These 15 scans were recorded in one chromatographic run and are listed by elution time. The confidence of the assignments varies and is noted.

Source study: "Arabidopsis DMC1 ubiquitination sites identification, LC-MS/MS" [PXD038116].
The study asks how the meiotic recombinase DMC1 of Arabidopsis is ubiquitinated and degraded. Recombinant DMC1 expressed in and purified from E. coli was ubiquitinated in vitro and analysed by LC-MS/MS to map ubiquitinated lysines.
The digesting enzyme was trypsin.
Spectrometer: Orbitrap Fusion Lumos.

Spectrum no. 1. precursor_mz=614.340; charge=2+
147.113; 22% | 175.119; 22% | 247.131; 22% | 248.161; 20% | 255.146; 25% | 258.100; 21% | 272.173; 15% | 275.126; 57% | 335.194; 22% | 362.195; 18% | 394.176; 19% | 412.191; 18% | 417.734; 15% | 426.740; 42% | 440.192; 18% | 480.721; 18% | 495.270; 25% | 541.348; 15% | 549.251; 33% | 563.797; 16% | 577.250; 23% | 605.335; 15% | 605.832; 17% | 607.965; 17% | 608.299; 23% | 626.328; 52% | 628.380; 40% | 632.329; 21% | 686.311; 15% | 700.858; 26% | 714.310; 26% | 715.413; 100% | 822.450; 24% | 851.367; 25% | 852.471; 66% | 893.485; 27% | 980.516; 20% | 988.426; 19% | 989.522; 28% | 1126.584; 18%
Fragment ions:
* 147.113 = y1 +K
* 248.161 = y2 +T
* 335.194 = y3 +S
* 626.328 = b6
* 362.195 = b7^2+ +P
* 822.450 = b8 +V
* 893.485 = b9 +A
* 980.516 = b10 +S
* 605.335 = precursor-H2O^2+
* 605.832 = precursor-NH3^2+
Leading candidate: RTEPAAPVASTK (99%)
Elemental formula: C52H90N16O18
Theoretical neutral mass: 1226.6619 Da
Stretches of unproven order: R1-A6

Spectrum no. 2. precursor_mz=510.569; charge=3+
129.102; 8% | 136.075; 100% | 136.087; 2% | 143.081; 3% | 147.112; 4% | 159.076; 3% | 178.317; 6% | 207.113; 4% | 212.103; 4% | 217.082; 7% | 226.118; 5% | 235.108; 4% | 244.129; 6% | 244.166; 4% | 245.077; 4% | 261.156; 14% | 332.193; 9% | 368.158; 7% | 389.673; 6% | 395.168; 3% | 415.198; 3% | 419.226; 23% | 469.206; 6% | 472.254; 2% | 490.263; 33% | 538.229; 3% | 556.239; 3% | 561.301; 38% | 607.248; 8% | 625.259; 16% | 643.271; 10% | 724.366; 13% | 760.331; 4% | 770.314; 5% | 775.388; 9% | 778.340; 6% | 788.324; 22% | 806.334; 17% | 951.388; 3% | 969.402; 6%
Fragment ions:
* 147.112 = y1 +K
* 261.156 = y2 +N
* 332.193 = y3 +A
* 419.226 = y4 +S
* 490.263 = y5 +A
* 561.301 = y6 +A
* 724.366 = y7 +Y
* 368.158 = b3 +TEH
* 469.206 = b4 +T
* 235.108 = b4^2+
* 556.239 = b5 +S
* 643.271 = b6 +S
* 806.334 = b7 +Y
* 969.402 = b8 +Y
* 129.102 = y1-H2O
* 244.129 = y2-NH3
* 472.254 = y5-H2O
* 538.229 = b5-H2O
* 625.259 = b6-H2O
* 788.324 = b7-H2O
* 951.388 = b8-H2O
* 778.340 = a7
* 143.081 = internal AA
* 159.076 = internal AS
* 136.075 = immonium Y
Leading candidate: TEHTSSYYAASANK (99%)
Elemental formula: C65H96N18O25
Theoretical neutral mass: 1528.6794 Da
Stretches of unproven order: T1-H3

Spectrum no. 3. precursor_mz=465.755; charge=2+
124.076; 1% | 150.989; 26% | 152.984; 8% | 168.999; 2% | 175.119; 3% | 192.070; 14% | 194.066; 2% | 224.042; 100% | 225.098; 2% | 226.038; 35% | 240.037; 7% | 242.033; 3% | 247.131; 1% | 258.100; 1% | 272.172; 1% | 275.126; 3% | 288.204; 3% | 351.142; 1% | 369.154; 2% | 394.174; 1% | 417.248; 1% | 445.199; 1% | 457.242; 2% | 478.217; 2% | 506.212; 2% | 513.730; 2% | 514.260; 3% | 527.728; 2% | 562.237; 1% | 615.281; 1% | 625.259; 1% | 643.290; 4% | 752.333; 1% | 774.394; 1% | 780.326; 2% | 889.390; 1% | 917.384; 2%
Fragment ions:
* 175.119 = y1 +R
* 288.204 = y2 +I
* 417.248 = y3 +E
* 774.394 = y6 +ELD
* 514.260 = b4
* 457.242 = precursor-NH3^2+
Leading candidate: RELDEIR (50%); else ERIDEIR (25%); else DREIELR (10%)
Different peptides fit this precursor.

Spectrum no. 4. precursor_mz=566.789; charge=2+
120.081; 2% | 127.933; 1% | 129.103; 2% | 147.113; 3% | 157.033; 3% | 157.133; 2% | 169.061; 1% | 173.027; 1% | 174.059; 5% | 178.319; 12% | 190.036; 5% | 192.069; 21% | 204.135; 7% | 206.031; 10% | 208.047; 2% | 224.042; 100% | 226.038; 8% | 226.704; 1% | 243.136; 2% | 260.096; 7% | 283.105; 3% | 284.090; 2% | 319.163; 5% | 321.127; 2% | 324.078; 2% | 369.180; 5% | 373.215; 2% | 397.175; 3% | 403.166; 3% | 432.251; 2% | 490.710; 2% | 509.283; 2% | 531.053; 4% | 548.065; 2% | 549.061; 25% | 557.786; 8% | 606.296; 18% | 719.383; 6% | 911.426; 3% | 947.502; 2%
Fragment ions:
* 147.113 = y1 +K
* 204.135 = y2 +G
* 319.163 = y3 +D
* 432.251 = y4 +L
* 606.296 = y5 +C(pam)
* 719.383 = y6 +I
* 947.502 = y8 +DL
* 129.103 = y1-H2O
* 169.061 = b2-NH3
* 283.105 = b3-H2O
* 284.090 = b3-NH3
* 397.175 = b4-NH3
* 509.283 = b5-H2O
* 911.426 = b8-H2O
* 557.786 = precursor-H2O^2+
* 403.166 = internal C(pam)LD
Leading candidate: QGDLIC(pam)LDGK (99%)
Elemental formula: C47H81N13O17S
Theoretical neutral mass: 1131.5594 Da
Stretches of unproven order: Q1-G2, D3-L4

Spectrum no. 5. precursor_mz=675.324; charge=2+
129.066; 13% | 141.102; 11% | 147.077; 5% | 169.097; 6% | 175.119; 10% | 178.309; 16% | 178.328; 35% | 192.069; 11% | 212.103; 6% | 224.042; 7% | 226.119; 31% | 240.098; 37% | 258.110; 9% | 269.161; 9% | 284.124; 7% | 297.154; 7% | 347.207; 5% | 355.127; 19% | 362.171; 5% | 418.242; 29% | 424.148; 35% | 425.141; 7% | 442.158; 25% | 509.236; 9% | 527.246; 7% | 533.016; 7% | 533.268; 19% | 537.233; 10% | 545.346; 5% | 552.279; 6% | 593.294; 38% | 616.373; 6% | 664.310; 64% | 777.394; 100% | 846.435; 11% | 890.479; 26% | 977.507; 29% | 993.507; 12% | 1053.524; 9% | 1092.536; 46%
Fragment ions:
* 175.119 = y1 +R
* 347.207 = y3 +AT
* 418.242 = y4 +A
* 533.268 = y5 +D
* 664.310 = y6 +M
* 777.394 = y7 +I
* 890.479 = y8 +I
* 977.507 = y9 +S
* 1092.536 = y10 +D
* 258.110 = b2 +EQ
* 240.098 = b2-H2O
* 355.127 = b3-H2O
* 442.158 = b4-H2O
Leading candidate: EQDSIIMDAATR (99%)
Elemental formula: C54H92N16O22S
Theoretical neutral mass: 1348.6293 Da
Stretches of unproven order: E1-Q2, A10-T11

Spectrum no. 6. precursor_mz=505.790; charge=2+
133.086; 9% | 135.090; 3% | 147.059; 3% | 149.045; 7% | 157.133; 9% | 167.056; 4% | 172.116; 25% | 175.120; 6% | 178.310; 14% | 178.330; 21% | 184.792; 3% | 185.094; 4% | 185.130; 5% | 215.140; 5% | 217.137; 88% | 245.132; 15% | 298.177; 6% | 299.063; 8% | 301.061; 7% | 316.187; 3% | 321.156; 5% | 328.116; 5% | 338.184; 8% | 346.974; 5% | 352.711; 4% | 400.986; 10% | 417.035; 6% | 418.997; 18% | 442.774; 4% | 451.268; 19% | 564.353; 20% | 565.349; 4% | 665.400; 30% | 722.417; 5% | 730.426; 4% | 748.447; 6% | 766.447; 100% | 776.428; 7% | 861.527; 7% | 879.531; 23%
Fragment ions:
* 175.120 = y1 +R
* 338.184 = y2 +Y
* 451.268 = y3 +I
* 564.353 = y4 +L
* 665.400 = y5 +T
* 766.447 = y6 +T
* 879.531 = y7 +L
* 245.132 = b2 +ML
* 321.156 = y2-NH3
* 861.527 = y7-H2O
* 217.137 = a2
* 215.140 = internal LT
* 298.177 = internal LTT-H2O
* 316.187 = internal LTT
Leading candidate: MLTTLIYR (99%)
Elemental formula: C46H79N11O12S
Theoretical neutral mass: 1009.5630 Da
Stretches of unproven order: none

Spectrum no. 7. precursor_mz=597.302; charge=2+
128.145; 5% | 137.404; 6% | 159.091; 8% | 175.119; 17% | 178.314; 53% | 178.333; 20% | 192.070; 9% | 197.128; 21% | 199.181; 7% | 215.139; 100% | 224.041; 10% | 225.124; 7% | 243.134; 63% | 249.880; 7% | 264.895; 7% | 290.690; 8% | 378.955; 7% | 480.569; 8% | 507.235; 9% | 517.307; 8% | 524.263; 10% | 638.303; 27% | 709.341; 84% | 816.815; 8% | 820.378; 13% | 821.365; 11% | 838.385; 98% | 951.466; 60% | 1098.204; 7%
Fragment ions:
* 175.119 = y1 +R
* 524.263 = y3 +WY
* 638.303 = y4 +N
* 709.341 = y5 +A
* 838.385 = y6 +E
* 951.466 = y7 +L
* 243.134 = b2 +EL
* 507.235 = y3-NH3
* 820.378 = y6-H2O
* 821.365 = y6-NH3
* 225.124 = b2-H2O
* 215.139 = a2
* 159.091 = immonium W
Leading candidate: ELLEANWYR (99%)
Elemental formula: C55H80N14O16
Theoretical neutral mass: 1192.5877 Da
Stretches of unproven order: E1-L2, W7-Y8

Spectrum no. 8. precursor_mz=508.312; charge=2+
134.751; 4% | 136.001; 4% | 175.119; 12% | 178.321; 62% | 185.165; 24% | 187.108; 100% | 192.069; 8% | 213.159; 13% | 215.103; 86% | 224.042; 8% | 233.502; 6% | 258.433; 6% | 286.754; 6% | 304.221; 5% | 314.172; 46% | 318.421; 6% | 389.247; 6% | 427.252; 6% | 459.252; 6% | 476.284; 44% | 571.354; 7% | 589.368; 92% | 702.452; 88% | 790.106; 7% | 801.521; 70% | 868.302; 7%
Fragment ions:
* 175.119 = y1 +R
* 389.247 = y3 +TL
* 476.284 = y4 +S
* 589.368 = y5 +I
* 702.452 = y6 +I
* 801.521 = y7 +V
* 215.103 = b2 +DV
* 314.172 = b3 +V
* 427.252 = b4 +I
* 459.252 = y4-NH3
* 571.354 = y5-H2O
* 187.108 = a2
* 185.165 = internal VI-CO
* 213.159 = internal VI
Leading candidate: DVVIISTLR (99%)
Elemental formula: C45H82N12O14
Theoretical neutral mass: 1014.6073 Da
Stretches of unproven order: D1-V2, T7-L8

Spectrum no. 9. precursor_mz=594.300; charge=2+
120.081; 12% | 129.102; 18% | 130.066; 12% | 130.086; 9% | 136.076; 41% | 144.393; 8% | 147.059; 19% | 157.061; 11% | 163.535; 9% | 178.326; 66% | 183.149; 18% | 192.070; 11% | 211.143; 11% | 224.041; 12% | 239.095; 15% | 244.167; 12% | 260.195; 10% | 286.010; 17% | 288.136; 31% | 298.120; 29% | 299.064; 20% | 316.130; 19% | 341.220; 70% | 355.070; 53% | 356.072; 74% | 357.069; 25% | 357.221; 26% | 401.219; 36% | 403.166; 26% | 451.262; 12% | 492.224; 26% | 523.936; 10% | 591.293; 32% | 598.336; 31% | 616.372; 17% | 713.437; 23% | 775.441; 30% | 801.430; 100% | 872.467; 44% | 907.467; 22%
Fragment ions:
* 492.224 = y4
* 591.293 = y5 +V
* 801.430 = y7 +PL
* 401.219 = y7^2+
* 872.467 = y8 +A
* 316.130 = b2 +EW
* 298.120 = b2-H2O
* 288.136 = a2
Leading candidate: EWAPLVMEGR (90%)
Elemental formula: C53H82N14O15S
Theoretical neutral mass: 1186.5805 Da
Stretches of unproven order: E1-W2, P4-L5, M7-R10

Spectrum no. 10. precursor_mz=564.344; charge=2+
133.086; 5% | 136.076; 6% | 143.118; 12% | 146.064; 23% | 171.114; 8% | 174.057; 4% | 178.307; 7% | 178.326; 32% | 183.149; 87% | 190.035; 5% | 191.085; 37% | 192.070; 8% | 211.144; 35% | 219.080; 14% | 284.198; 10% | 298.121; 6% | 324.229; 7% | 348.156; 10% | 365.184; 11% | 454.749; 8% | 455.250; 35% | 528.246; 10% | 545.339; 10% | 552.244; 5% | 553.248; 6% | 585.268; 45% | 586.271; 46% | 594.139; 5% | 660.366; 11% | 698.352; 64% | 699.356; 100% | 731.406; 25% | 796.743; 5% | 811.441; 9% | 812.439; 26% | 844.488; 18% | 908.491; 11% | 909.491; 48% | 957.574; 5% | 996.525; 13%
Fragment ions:
* 545.339 = y5
* 660.366 = y6 +D
* 731.406 = y7 +A
* 844.488 = y8 +L
* 957.574 = y9 +L
* 171.114 = b2 +GI
* 284.198 = b3 +L
* 143.118 = a2
Leading candidate: GILLADGVITR (90%)
Elemental formula: C50H90N14O15
Theoretical neutral mass: 1126.6710 Da
Stretches of unproven order: G1-I2, G7-R11

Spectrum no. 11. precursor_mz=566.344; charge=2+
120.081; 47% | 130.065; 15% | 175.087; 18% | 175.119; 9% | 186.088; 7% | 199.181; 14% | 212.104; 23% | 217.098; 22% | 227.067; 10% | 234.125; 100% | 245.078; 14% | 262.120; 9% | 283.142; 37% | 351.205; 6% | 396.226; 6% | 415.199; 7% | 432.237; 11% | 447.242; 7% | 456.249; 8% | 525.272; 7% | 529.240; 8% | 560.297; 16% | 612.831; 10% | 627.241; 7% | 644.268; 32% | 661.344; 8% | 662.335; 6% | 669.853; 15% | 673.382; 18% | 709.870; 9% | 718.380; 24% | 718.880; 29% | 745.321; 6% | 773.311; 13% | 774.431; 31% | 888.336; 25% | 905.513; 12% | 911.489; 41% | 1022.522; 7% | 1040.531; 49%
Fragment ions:
* 905.513 = y8
* 199.181 = a2
* 120.081 = immonium F
Leading candidate: IIAFEAIVQK (60%)

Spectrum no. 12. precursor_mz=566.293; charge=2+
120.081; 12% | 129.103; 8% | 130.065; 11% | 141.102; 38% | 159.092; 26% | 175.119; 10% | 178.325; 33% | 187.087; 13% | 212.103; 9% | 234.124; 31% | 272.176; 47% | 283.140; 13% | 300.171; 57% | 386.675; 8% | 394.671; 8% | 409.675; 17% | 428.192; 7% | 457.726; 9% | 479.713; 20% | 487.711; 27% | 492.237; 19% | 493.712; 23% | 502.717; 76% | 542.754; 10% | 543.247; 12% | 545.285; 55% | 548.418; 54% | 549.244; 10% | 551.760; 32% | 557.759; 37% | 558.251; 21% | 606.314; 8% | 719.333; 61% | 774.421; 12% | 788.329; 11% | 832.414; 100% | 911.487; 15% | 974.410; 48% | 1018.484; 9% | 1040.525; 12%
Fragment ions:
* 175.119 = y1 +R
* 545.285 = y4 +PSW
* 719.333 = y5 +C(pam)
* 832.414 = y6 +I
* 1018.484 = y7 +W
* 300.171 = b2 +LW
* 272.176 = a2
* 159.092 = immonium W
Leading candidate: LWIC(pam)PSWR (99%)
Elemental formula: C54H78N14O11S
Theoretical neutral mass: 1130.5695 Da
Stretches of unproven order: P5-W7

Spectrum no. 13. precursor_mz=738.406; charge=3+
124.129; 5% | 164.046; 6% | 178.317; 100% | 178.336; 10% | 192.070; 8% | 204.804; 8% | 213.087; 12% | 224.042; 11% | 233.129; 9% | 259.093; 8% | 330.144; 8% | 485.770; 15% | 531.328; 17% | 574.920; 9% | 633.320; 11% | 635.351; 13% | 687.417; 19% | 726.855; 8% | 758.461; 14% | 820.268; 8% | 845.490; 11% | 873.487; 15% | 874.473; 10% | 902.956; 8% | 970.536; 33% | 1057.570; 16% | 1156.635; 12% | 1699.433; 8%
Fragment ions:
* 531.328 = y5
* 687.417 = y7 +GV
* 758.461 = y8 +A
* 873.487 = y9 +D
* 970.536 = y10 +P
* 485.770 = y10^2+
* 635.351 = b6
* 845.490 = b8 +PL
* 1057.570 = b10 +PD
* 1156.635 = b11 +V
* 213.087 = internal PD
Leading candidate: IDGVLHPLPDVSPDAGVALTAR (90%)
Elemental formula: C98H161N27O31
Theoretical neutral mass: 2212.1852 Da
Stretches of unproven order: I1-H6, P7-L8, P9-D10, G16-V17, A18-R22

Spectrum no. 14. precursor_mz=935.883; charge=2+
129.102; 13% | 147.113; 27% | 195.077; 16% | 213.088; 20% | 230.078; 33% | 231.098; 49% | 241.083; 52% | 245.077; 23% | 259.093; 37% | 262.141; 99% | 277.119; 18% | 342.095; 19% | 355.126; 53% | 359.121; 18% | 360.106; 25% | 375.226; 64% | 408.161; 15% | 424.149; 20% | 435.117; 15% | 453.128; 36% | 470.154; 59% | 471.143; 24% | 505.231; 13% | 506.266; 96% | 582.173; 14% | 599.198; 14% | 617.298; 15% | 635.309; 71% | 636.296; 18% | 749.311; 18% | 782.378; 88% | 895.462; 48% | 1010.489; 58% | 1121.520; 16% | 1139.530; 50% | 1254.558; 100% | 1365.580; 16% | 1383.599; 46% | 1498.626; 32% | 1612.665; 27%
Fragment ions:
* 147.113 = y1 +K
* 262.141 = y2 +D
* 375.226 = y3 +I
* 506.266 = y4 +M
* 635.309 = y5 +E
* 782.378 = y6 +F
* 895.462 = y7 +L
* 1010.489 = y8 +D
* 1139.530 = y9 +E
* 1254.558 = y10 +D
* 1383.599 = y11 +E
* 1498.626 = y12 +D
* 1612.665 = y13 +N
* 259.093 = b2 +EE
* 129.102 = y1-H2O
* 617.298 = y5-H2O
* 1121.520 = y9-H2O
* 1365.580 = y11-H2O
* 241.083 = b2-H2O
* 355.126 = b3-H2O
* 470.154 = b4-H2O
* 599.198 = b5-H2O
* 231.098 = a2
* 230.078 = internal ND
* 245.077 = internal DE
* 277.119 = internal FE
* 342.095 = internal DED-H2O
* 359.121 = internal END
* 360.106 = internal DED
* 408.161 = internal FEM
* 505.231 = internal EDLF
Leading candidate: EENDEDEDLFEMIDK (99%)
Elemental formula: C77H115N17O35S
Theoretical neutral mass: 1869.7462 Da
Stretches of unproven order: none

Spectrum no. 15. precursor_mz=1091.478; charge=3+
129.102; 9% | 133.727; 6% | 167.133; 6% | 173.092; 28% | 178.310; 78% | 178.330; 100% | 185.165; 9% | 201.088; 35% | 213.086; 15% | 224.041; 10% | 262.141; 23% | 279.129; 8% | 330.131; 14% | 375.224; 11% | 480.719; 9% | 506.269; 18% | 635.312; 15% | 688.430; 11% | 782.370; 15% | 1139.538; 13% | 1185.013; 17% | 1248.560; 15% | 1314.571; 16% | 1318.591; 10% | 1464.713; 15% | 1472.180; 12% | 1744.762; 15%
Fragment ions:
* 262.141 = y2 +DK
* 375.224 = y3 +I
* 506.269 = y4 +M
* 635.312 = y5 +E
* 782.370 = y6 +F
* 1139.538 = y9 +EDL
* 1248.560 = y20^2+
* 201.088 = b2 +AE
* 330.131 = b3 +E
* 129.102 = y1-H2O
* 173.092 = a2
Leading candidate: AEETSQMQLVEREENDEDEDLFEMIDK (90%)
Elemental formula: C134H210N34O57S2
Theoretical neutral mass: 3271.4020 Da
Stretches of unproven order: A1-E2, T4-M7, Q8-D18, E19-L21, D26-K27